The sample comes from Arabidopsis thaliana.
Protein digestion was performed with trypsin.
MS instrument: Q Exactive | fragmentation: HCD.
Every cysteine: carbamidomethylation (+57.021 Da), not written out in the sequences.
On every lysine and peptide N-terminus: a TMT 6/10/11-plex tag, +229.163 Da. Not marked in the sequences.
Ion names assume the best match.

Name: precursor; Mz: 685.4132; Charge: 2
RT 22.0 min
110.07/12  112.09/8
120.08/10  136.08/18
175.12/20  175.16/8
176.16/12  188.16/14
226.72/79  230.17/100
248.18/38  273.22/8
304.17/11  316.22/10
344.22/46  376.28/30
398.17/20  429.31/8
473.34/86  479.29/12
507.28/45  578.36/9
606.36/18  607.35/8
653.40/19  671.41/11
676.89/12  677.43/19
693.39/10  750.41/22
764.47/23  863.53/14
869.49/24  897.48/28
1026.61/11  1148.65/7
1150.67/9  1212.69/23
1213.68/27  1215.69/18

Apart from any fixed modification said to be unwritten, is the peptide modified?
No, there is none to report.

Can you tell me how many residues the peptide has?
Length: 8 residues.

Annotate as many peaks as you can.
376.28 is y_1+ +K, 473.34 is y_2+ +P, 677.43 is y_4+ +GF, 764.47 is y_5+ +S, 863.53 is y_6+ +V, 1026.61 is y_7+ +Y, 344.22 is b_1+ +N, 507.28 is b_2+ +Y, 606.36 is b_3+ +V, 693.39 is b_4+ +S, 750.41 is b_5+ +G, 897.48 is b_6+ +F, 316.22 is a_1+, 479.29 is a_2+, 578.36 is a_3+, 869.49 is a_6+, 676.89 is p-NH3++, 120.08 is imm(F), 136.08 is imm(Y), 230.17 is cleaved tag, 607.35 is b_3+ isotope

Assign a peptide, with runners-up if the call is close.
NYVSGFPK
ID confidence: 99%

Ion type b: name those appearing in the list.
b1, b2, b3, b4, b5 and b6.

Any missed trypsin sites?
Missed cleavages: none.

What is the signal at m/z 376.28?
What appears at m/z 376.28 is y_1+, namely the last residue (K), charge 1+.